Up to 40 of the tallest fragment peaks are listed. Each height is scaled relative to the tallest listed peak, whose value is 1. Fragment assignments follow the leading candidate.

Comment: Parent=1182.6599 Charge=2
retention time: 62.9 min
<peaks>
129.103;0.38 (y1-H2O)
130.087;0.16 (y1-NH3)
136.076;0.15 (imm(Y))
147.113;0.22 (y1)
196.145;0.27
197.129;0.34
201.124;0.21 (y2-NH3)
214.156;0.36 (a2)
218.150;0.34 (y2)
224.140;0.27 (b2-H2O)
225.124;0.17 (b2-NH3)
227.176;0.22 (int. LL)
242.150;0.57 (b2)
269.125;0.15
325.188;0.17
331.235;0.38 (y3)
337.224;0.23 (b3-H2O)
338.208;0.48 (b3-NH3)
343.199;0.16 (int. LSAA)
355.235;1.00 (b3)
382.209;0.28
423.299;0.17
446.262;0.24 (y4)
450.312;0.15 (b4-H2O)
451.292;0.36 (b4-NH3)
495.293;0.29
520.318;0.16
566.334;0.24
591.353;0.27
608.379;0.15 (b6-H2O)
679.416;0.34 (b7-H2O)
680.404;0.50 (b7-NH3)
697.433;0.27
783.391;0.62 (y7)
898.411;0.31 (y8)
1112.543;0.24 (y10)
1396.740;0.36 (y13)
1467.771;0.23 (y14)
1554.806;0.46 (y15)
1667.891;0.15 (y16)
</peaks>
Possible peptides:
1. QLLLSAALSAGKVTIDSSYDIAK [almost certain, 99%]
Elemental formula: C105H178N26O35 | Precursor error: +4.4 ppm | Share of listed intensity explained: 78% | Precursor neutral mass: 2363.305 Da

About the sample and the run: The sample derives from Homo sapiens. Proteolytic enzyme: trypsin. Tandem mass spectra were obtained by HCD.